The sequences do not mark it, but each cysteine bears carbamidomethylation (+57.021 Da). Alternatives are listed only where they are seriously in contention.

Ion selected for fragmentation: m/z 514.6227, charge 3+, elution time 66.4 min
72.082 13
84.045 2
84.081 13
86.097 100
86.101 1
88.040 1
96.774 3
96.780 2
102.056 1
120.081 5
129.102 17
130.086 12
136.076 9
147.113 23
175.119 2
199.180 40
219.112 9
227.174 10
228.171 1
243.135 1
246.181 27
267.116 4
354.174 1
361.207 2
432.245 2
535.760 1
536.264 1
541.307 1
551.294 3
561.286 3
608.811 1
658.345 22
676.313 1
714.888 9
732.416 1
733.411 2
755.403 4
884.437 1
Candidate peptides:
  IIVDRLGVDEADVK	99%
Calculated mass: 1540.8461 Da
Explained intensity: 86%
Bonds covered: 10 of 13
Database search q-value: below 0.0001
Protein match: Acyl carrier protein (acpA, P80643)
Position in protein: 11-24
Measured neutral mass: 1540.846 Da
Order not shown by the fragments: R5-V8
Explained peaks:
- 86.097: Imm-L/I
- 199.180: a(2)+
- 246.181: y(2)+
- 147.113: y(1)+
- 658.345: y(12)++
- 129.102: y(1)-H2O+
- 72.082: Imm-V
- 84.081: Imm-K-NH3
- 130.086: y(1)-NH3+
- 227.174: b(2)+
- 714.888: y(13)++
- 551.294: y(10)++
- 561.286: y(5)+
- 432.245: y(4)+
- 361.207: y(3)+
- 84.045: Imm-E-H2O
- 608.811: y(11)++
- 676.313: y(6)+
- 228.171: y(2)-H2O+
- 102.056: Imm-E
- 88.040: Imm-D

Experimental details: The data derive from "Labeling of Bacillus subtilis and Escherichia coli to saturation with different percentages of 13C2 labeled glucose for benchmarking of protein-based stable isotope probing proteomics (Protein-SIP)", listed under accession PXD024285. The study covers Escherichia coli and Bacillus subtilis subsp. subtilis 6051-HGW. Conditions of this sample: strain: ATCC 6051; material: cells; medium: Bacillus minimal medium with glucose; treatment: glucose-2-13C labeling; dose: 0% 13C2 glucose (natural abundance). The sample was digested using trypsin. For these measurements the instrument was Q Exactive Plus and fragmentation was done by HCD.